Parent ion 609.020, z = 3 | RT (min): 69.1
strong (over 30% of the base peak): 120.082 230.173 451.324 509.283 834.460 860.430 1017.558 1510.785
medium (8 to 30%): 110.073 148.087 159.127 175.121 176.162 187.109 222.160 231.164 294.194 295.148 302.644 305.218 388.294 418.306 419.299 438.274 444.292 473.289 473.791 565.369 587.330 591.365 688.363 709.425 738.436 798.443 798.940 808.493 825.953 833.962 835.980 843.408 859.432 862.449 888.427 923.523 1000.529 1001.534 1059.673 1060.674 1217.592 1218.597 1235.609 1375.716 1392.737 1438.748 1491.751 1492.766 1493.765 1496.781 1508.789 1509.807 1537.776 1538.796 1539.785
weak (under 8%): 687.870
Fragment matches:
509.283	b5^2
1017.558	b5
120.082	immonium F
451.324	y1
709.425	y4
591.365	b2-NH3
808.493	y5
1001.534	b5-NH3 isotope
305.218	whole tag
565.369	y2
1000.529	b5-NH3
738.436	b3-NH3
231.164	b1^2
587.330	b7^2
923.523	y6
687.870	b9^2
Best candidate: [TMTpro]-RFFFDVGSNK[TMTpro]
ID confidence: 0.99
Also possible: n/a
Explained intensity: 38%; Cleavages seen: 7 of 9; Species: Mus musculus; Observed mass: 1824.038 Da

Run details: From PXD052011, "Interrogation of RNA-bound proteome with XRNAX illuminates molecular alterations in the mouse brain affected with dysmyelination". Source organism: Mus musculus. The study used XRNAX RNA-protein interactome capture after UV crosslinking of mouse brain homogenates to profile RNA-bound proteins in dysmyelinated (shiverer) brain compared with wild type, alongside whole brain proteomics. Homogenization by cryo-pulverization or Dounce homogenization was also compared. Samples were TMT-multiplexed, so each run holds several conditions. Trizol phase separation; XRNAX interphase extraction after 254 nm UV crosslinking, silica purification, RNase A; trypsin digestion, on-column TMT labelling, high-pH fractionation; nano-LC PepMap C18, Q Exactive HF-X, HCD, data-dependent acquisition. The sample: material: whole brain. Digest: trypsin. Precursors were fragmented using HCD; instrument: Q Exactive HF-X.